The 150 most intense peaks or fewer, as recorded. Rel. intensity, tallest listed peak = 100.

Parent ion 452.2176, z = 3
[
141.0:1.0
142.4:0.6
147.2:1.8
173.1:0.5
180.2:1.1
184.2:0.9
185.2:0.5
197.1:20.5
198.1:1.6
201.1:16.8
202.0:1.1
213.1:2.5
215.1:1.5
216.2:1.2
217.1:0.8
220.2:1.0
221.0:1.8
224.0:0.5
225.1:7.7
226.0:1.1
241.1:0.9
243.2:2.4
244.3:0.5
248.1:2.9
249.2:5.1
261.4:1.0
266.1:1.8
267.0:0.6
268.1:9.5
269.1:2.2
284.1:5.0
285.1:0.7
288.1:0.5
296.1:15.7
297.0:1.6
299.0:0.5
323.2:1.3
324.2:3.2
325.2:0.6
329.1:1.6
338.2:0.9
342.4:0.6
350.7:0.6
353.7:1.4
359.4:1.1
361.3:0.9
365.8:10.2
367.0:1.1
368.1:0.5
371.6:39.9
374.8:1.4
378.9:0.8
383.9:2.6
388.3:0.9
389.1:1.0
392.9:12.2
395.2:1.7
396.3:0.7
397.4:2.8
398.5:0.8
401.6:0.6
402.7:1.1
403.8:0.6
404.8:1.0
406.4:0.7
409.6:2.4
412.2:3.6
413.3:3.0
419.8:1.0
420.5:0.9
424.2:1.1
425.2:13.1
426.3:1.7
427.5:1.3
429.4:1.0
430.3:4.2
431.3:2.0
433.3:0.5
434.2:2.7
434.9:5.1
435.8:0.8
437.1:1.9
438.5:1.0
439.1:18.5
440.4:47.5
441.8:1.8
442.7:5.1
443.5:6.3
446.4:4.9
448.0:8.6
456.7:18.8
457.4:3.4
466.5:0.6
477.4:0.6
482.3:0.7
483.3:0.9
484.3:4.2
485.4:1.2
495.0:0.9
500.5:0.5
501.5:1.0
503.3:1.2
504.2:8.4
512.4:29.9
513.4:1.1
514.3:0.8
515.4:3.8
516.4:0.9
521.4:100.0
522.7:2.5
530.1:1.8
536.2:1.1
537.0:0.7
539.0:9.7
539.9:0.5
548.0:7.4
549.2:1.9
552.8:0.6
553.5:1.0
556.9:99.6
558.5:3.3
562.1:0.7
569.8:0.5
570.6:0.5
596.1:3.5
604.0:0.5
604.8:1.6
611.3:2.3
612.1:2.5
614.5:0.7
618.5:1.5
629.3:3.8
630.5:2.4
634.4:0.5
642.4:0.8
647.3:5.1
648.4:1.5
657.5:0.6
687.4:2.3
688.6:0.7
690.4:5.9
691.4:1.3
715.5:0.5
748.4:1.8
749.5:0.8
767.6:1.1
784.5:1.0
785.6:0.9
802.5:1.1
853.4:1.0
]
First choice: ELAEQHYAEHK (prob. 99%)
PTMs: none
Formula: C59H87N17O20
Precursor error: -0.3 ppm
Matched intensity: 51%
Backbone bonds with an ion: 7 of 10
Annotation:
  521.4 y8^2
  556.9 y9^2
  371.6 y9^3
  512.4 y8-H2O^2
  456.7 y7^2
  296.1 b3-H2O
  425.2 b4-H2O
  392.9 y6^2
  225.1 b2-H2O
  647.3 y5
  284.1 y2
  484.3 y4
  324.2 y5^2
  243.2 b2
  426.3 b4-H2O M+1
  648.4 y5 M+1
  485.4 y4 M+1

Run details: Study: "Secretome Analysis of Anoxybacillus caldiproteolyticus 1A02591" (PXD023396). Species sampled: Thermaerobacillus caldiproteolyticus. Sample conditions: strain: 1A02591; material: culture supernatant (secretome); medium: casein medium (0.3% casein, 0.2% yeast extract, artificial seawater, pH 7.5); time: 12 h growth at 55°C; extract: TCA/acetone precipitated proteins, trypsin digest; genome: JAEILW000000000. The digestion used trypsin. MS instrument: LTQ Orbitrap Elite | fragmentation: CID. Fragment m/z values are accurate only to about 0.5.